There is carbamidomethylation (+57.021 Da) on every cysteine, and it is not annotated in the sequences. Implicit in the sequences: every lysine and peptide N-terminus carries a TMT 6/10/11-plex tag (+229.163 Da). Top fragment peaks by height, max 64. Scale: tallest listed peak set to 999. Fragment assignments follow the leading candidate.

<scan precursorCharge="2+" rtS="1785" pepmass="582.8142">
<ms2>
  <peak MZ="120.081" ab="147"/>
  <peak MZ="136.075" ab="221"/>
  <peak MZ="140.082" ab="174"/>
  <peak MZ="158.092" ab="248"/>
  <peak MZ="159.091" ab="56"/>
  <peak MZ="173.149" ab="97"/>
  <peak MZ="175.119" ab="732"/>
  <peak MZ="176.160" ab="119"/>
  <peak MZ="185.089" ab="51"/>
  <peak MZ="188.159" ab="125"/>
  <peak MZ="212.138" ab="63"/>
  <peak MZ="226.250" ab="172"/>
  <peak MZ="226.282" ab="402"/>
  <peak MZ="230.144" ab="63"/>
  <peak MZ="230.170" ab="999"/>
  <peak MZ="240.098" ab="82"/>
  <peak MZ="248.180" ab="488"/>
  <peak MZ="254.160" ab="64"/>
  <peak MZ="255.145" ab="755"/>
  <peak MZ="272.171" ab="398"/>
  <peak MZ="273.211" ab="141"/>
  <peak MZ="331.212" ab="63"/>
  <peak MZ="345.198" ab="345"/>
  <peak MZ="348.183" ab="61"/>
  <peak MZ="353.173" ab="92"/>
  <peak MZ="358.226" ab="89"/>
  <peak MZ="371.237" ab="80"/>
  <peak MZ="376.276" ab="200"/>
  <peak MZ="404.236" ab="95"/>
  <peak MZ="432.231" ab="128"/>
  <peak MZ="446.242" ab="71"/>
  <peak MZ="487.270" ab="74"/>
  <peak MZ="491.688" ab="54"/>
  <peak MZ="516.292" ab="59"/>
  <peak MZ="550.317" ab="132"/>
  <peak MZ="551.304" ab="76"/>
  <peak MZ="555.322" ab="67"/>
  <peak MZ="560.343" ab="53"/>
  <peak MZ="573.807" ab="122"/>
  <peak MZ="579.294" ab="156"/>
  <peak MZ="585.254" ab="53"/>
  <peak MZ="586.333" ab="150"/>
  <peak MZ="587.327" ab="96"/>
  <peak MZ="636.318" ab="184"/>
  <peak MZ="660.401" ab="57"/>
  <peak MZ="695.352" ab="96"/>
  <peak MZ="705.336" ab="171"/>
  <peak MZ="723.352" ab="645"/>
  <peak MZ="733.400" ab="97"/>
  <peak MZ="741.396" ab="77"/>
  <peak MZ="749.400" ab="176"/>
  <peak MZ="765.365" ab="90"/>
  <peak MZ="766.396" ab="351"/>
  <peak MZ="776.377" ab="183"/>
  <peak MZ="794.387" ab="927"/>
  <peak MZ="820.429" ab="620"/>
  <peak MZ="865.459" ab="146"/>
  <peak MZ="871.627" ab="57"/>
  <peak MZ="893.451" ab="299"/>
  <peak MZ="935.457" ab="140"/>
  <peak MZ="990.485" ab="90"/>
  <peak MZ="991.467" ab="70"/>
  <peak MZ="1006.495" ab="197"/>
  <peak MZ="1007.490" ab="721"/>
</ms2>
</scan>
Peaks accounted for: 120.081 is F immonium, 158.092 is y1-NH3, 175.119 is y1, 230.170 is tag ion, 254.160 is y2-H2O, 255.145 is y2-NH3, 272.171 is y2, 345.198 is b1, 371.237 is y3, 404.236 is a2, 432.231 is b2, 551.304 is a3, 573.807 is precursor-H2O++, 579.294 is b3, 586.333 is y6, 636.318 is b4, 695.352 is a5, 705.336 is b5-H2O, 723.352 is b5, 733.400 is y7, 766.396 is a6, 776.377 is b6-H2O, 794.387 is b6, 820.429 is y8, 865.459 is a7, 893.451 is b7
Match: DSFGSAVPR
Assignment confidence: near certain
Other contenders: -
Chemical formula: C48[13C]4H82N13[15N]O16 | Theoretical neutral mass: 1163.6138 Da | Mass error: +0.1 ppm | Matched intensity: 62% | Bond coverage: 8 of 8 | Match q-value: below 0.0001 | Organism: Homo sapiens | Neutral mass: 1163.614 Da

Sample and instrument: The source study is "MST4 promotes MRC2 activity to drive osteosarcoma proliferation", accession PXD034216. The sample was obtained from Homo sapiens. The proteins underwent trypsin digestion. These are HCD spectra acquired on Orbitrap Fusion.